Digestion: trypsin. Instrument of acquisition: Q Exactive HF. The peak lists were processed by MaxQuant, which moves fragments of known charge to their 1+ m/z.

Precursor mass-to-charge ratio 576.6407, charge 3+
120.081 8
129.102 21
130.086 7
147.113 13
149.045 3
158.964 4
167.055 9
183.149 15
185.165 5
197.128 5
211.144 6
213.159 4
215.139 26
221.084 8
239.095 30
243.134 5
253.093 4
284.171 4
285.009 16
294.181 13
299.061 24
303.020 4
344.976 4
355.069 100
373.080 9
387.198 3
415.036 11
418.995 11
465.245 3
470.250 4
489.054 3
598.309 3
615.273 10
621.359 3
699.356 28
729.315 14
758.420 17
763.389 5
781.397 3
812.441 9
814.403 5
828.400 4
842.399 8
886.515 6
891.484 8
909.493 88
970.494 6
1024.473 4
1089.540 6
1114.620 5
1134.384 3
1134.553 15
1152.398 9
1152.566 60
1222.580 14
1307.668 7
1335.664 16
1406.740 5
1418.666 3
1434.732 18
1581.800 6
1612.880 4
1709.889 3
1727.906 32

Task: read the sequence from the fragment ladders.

At charge 3+, a precursor m/z of 576.6407 gives a neutral mass of 1726.900 Da.

y ladder as read from the C-terminus, with water plus a proton (19.018) as the base:
y1 147.113: +128.095 = K
y2 294.181: +147.068 = F
y 621.359: +327.178 = a gap, left open
y 758.420: +137.061 = H
y 886.515: +128.095 = K
y 1612.880: +726.365 = a gap, left open
Taking the last y ion from MH+ leaves 115.03 = D

Starting from a proton (1.007), the b series reads from the N-terminus:
b 615.273: +614.266 = a gap, left open
b 729.315: +114.042 = N
b 842.399: +113.084 = L/I
b 970.494: +128.095 = K
b 1222.580: +252.086 = possibly D + H
b 1335.664: +113.084 = L/I
b 1434.732: +99.068 = V
b 1581.800: +147.068 = F
Subtract the last b ion from the whole peptide (MH+, less water): 128.10 = K

Joining the ladders at b 615.273 and y 1612.880: 499.24 = a gap, left open
Joining the ladders at b 1222.580 and y 621.359: 115.02 = D

The steps fix D[499.24]NLKHDLVFK, where a mass stands for residues that they leave open. Mass does not tell L from I, so L stands for either.

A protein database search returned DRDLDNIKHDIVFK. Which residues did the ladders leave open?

Gap 499.24 -> RDLD (499.239)
Whole peptide: calculated 1726.900 Da, measured 1726.900.

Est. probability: 99%
Peaks accounted for: {"120.08": "imm. F", "129.10": "y_1-H2O+", "130.09": "y_1-NH3+", "147.11": "y_1+", "197.13": "y_3++", "294.18": "y_2+", "465.25": "HDIV internal", "615.27": "b_5+", "621.36": "y_5+", "729.32": "b_6+", "758.42": "y_6+", "814.40": "a_7+", "842.40": "b_7+", "886.52": "y_7+", "970.49": "b_8+", "1089.54": "b_9-H2O+", "1222.58": "b_10+", "1307.67": "a_11+", "1335.66": "b_11+", "1406.74": "a_12+", "1434.73": "b_12+", "1581.80": "b_13+", "1612.88": "y_13+", "1727.91": "p+"}